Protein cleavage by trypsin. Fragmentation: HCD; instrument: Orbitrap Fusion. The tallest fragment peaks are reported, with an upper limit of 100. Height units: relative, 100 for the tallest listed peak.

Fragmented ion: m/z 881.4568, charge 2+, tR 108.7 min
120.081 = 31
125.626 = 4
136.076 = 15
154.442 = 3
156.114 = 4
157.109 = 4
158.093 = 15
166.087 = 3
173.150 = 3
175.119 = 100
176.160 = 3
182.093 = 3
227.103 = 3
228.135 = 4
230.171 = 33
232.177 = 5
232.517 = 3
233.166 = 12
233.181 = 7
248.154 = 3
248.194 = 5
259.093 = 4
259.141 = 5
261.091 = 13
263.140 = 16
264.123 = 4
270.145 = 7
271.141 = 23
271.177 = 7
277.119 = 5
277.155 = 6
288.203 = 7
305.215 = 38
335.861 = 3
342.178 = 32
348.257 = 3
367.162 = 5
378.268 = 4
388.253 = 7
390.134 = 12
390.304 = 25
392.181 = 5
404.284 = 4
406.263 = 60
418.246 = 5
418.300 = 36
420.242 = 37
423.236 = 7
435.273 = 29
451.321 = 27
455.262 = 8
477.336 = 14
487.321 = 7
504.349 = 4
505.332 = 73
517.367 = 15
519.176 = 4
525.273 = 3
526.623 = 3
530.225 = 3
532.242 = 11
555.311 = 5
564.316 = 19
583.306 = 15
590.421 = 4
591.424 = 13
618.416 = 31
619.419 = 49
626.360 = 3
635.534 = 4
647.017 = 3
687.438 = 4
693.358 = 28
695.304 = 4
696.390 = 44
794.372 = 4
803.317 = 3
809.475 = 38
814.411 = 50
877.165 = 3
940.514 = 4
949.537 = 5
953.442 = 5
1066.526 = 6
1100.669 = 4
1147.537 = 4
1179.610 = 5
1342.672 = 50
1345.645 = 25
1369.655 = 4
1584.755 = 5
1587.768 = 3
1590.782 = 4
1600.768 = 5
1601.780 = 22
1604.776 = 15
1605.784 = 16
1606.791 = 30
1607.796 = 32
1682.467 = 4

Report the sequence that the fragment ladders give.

The precursor's neutral mass is 1760.899 Da, given m/z 881.4568 and charge 2+.

Start at 19.018 (water plus a proton) and follow the y series from the C-terminus:
y1 175.119: +156.101 = R
y2 288.203: +113.084 = L/I
y3 435.273: +147.070 = F
y4 564.316: +129.043 = E
y5 693.358: +129.042 = E
y7 953.442: +260.084 = a gap that could be E + M
y8 1066.526: +113.084 = L/I
y9 1179.610: +113.084 = L/I
y10 1342.672: +163.062 = Y
From: last y ion; to: whole peptide (MH+); difference: 419.23 = D with the terminal +304.21

b ladder, starting at 1.007 for a proton, read from the N-terminus:
b1 420.242: +419.235 = D with the terminal +304.21
b2 583.306: +163.064 = Y
b3 696.390: +113.084 = L/I
b4 809.475: +113.085 = L/I
b5 940.514: +131.039 = M

Across the two ladders, b 940.514 to the complement of y 693.358: 129.04 = E

Peptide: [TMTpro]-DYLLMEEEFIR | calculated mass: 1760.898 Da. Telling L from I takes more than these masses.

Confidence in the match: 0.99
Ion assignments:
y1+: 175.119
y2+: 288.203
y3+: 435.273
y4+: 564.316
y5+: 693.358
y7+: 953.442
y8+: 1066.526
y9+: 1179.610
y10+: 1342.672
b1+: 420.242
b2+: 583.306
b3+: 696.390
b4+: 809.475
b5+: 940.514
y1-H2O+: 157.109
y1-NH3+: 158.093
y2-NH3+: 271.177
y3-NH3+: 418.246
a2+: 555.311
internal MEE: 390.134
internal MEEE: 519.176
imm. F: 120.081
imm. Y: 136.076
whole tag: 305.215